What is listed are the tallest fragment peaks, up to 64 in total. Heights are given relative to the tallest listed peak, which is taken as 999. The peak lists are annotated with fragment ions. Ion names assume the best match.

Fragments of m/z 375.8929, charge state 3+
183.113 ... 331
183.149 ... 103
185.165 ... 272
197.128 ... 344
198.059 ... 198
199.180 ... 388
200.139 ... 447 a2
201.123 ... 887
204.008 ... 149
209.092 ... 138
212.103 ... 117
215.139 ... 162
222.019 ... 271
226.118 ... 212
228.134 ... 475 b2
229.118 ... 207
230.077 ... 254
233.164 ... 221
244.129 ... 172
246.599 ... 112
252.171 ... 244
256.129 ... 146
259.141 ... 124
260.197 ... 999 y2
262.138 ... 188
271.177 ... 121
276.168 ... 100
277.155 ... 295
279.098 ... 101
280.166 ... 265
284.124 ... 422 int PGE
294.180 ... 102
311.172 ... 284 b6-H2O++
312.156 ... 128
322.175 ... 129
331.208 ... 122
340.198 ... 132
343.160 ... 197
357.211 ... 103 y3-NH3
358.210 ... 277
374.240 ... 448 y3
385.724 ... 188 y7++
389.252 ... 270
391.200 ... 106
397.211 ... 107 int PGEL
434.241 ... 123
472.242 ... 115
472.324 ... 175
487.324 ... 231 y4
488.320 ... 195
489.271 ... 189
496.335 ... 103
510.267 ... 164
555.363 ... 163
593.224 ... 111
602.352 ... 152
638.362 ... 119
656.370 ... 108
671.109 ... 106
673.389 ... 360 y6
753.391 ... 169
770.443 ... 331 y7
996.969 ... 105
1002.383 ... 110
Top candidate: NIKPGELNLK
Confidence in the match: 99%
Modifications: none; Monoisotopic mass: 1124.6554 Da; Cleavages seen: 6 of 9; Protein match: Small ribosomal subunit protein uS5 (rpsE, Q8KAI8); Residues: 8-17; Taxon: Chlorobaculum tepidum; Observed mass: 1124.657 Da; Stretches of unproven order: N1-I2, G5-E6, L9-K10

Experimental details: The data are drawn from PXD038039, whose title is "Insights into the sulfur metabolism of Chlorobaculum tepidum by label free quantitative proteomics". The sample was obtained from Chlorobaculum tepidum TLS. Experimental condition: material: whole cell lysate; time: 40 hours post incubation. Digestion was done with trypsin. Spectra were acquired by HCD fragmentation.